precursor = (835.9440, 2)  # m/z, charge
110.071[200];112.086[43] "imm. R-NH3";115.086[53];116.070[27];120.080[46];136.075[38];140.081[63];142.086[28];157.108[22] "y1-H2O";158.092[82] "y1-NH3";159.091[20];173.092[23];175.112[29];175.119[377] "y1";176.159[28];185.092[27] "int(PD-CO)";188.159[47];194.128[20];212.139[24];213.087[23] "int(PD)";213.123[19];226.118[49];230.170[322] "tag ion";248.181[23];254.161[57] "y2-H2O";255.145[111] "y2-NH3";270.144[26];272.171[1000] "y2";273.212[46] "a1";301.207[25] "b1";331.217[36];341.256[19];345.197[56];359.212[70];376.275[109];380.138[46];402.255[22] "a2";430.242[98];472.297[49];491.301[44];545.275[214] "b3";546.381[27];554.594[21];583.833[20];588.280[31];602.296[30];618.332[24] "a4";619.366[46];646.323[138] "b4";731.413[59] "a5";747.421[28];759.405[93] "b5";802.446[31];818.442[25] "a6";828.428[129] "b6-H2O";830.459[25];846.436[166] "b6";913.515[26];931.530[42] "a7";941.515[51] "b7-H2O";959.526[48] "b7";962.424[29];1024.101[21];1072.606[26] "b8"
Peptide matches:
1) (tmt)-AEDTISILPDDPR 0.99
Elemental formula: C69[13C]4H120N17[15N]O26
Monoisotopic mass: 1669.8726 Da
Mass error: +0.5 ppm
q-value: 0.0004
From protein: Protein Churchill (CHURC1, Q8WUH1)
Residues: 94-106
Precursor neutral mass: 1669.873 Da

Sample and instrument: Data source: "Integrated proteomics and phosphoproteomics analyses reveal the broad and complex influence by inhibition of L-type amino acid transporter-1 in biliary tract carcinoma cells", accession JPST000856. Taxon: Homo sapiens. Protease used: trypsin. Which instrument? Q Exactive.